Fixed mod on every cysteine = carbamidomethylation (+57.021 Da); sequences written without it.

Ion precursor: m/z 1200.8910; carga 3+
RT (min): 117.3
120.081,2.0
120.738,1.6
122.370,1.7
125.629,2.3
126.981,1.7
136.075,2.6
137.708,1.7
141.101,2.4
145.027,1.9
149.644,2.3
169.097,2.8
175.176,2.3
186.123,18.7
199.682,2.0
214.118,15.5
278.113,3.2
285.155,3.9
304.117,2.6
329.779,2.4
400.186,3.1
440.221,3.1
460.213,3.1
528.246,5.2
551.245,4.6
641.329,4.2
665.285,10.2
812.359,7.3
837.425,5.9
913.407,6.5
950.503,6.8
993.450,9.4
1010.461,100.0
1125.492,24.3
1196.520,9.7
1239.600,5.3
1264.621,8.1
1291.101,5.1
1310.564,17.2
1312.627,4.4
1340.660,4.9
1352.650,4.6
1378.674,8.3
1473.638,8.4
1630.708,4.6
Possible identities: {"NVADQIGATTHVGNVLSSDTFYNADPTFNDAW(diox)K": "very likely"}
Modifications: dioxidation on W32 | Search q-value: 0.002 | From protein: Purine nucleoside phosphorylase DeoD-type (deoD, A0AAX2YWX1) | Precursor neutral mass: 3599.651 Da | Stretches of unproven order: N1-V2, G7-G13, V15-F21, D30-K33
Assignments:
120.081 F immonium
136.075 Y immonium
186.123 a2
214.118 b2
278.113 internal-YN
285.155 b3
304.117 internal-SDT
400.186 b4
528.246 b5
551.245 y4
641.329 b6
665.285 y5
812.359 y6
913.407 y7
993.450 y8-17
1010.461 y8
1125.492 y9
1196.520 y10
1264.621 b13
1310.564 y11
1378.674 b14
1473.638 y12

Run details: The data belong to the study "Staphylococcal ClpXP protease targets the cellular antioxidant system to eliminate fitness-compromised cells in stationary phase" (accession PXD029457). Organism of origin: Staphylococcus aureus. The enzyme used for digestion was trypsin. The mass spectrometer was Orbitrap Fusion Lumos.